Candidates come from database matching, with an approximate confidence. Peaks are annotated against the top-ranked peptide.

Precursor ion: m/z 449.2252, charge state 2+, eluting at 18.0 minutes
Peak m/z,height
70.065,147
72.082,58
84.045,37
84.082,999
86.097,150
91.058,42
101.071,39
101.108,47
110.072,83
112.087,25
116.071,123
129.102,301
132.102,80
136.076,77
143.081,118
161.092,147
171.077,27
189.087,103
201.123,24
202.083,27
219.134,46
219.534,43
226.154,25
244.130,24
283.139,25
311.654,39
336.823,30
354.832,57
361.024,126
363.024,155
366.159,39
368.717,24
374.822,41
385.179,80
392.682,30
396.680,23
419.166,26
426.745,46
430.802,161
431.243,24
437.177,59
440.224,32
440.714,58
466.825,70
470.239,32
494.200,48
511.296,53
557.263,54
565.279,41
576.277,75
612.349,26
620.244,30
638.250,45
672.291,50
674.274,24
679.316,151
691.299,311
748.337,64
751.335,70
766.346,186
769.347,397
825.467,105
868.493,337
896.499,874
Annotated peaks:
  132.102 y1 +L
  219.134 y2 +S
  470.239 y5 +HGG
  557.263 y6 +S
  672.291 y7 +D
  769.347 y8 +P
  385.179 y8^2+
  226.154 b2 +KP
  565.279 b5 +DSH
  283.139 b5^2+
  311.654 b6^2+ +G
  679.316 b7 +G
  766.346 b8 +S
  201.123 y2-H2O
  751.335 y8-H2O
  748.337 b8-H2O
  101.108 a1
  440.224 prec-H2O^2+
  440.714 prec-NH3^2+
  202.083 internal-GGS
  437.177 internal-PDSH
  494.200 internal-PDSHG
  70.065 imm(P)
  84.082 imm(K-NH3)
  86.097 imm(L/I)
  110.072 imm(H)
Sequences that fit:
1) KPDSHGGSL [confident]
Calculated mass: 896.4352 Da
Precursor mass error: +0.7 ppm
Share of listed intensity explained: 44%
Bonds covered: 8 of 8
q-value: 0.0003
Protein match: GTP-binding protein 1 (GTPBP1, O00178)
Location: 227-235
Observed mass: 896.436 Da
Order not fixed by the main ion series: none

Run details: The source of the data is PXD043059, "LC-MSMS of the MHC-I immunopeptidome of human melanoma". The biological source of the sample is Homo sapiens. Proteolytic digestion was not part of the sample preparation. Spectra from orbitrap.